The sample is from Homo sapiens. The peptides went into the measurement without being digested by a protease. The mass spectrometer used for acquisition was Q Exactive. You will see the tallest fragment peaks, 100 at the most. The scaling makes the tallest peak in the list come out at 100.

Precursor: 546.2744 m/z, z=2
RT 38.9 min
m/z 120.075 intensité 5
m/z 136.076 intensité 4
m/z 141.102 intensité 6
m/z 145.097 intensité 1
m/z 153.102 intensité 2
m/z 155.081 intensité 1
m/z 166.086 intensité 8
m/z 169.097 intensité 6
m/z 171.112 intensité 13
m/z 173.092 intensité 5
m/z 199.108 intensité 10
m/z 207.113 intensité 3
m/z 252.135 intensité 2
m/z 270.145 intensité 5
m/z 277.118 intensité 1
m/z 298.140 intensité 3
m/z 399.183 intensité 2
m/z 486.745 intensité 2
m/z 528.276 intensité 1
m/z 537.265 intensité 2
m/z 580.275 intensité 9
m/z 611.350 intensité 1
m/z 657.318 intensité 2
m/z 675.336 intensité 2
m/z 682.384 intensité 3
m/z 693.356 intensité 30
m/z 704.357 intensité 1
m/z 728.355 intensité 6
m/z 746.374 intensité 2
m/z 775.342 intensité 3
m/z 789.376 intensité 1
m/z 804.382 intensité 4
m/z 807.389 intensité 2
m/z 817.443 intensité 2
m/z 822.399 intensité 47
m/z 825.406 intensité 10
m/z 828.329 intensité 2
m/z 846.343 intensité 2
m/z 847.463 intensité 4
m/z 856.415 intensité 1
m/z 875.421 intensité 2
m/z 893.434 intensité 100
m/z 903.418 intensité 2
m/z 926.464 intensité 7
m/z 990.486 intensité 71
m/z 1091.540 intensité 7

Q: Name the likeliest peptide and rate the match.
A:
1. TPAEIREEF, probability 99%

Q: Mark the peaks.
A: y1 +F at 166.086; y4 +REE at 580.275; y5 +I at 693.356; y6 +E at 822.399; y7 +A at 893.434; y8 +P at 990.486; b2 +TP at 199.108; b3 +A at 270.145; b4 +E at 399.183; b8 at 926.464; y2-18 at 277.118; y6-18 at 804.382; y7-18 at 875.421; y8-18^2 at 486.745; b3-18 at 252.135; a2 at 171.112; precursor-18^2 at 537.265; precursor at 1091.540; internal-PA-28 at 141.102; internal-PA at 169.097; internal-PAE at 298.140; internal-EIRE at 528.276